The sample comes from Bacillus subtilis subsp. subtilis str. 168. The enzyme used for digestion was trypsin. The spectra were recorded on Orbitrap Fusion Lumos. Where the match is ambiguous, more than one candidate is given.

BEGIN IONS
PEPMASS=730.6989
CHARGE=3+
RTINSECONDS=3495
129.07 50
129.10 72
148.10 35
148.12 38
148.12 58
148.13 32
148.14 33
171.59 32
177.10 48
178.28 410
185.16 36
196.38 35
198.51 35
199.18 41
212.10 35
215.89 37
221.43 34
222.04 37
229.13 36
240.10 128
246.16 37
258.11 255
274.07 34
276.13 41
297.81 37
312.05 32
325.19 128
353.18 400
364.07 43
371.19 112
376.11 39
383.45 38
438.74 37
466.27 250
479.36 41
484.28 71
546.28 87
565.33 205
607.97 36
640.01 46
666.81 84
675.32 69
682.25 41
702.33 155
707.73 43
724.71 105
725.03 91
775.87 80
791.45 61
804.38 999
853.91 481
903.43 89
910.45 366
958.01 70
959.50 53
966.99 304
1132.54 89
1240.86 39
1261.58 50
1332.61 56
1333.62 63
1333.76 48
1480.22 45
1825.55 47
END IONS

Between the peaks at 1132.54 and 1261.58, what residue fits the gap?
The match is glutamate (E): gap 129.04, residue mass 129.04.

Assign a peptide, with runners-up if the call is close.
EQILVGFAAETQDIEHYAR 99%

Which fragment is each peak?
b2-H2O (240.10), y2 (246.16), b2 (258.11), int(GFA) (276.13), b3-H2O (353.18), b3 (371.19), b4-H2O (466.27), b4 (484.28), y4 (546.28), b5-H2O (565.33), y11^2+ (666.81), y5 (675.32), y12^2+ (702.33), p-NH3^3+ (725.03), y13^2+ (775.87), y14^2+ (804.38), y15^2+ (853.91), y7 (903.43), y16^2+ (910.45), y17^2+ (966.99), y9 (1132.54), y10 (1261.58), y11 (1332.61), y11 isotope (1333.62)

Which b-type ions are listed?
b2, b3 and b4.

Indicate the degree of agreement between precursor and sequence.
Calculated m/z 730.6990 implies an error of -0.2 ppm.

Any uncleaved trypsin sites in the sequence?
The peptide contains none.

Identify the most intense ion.
m/z 804.38 = y14^2+; the last 14 residues (GFAAETQDIEHYAR), charge 2+.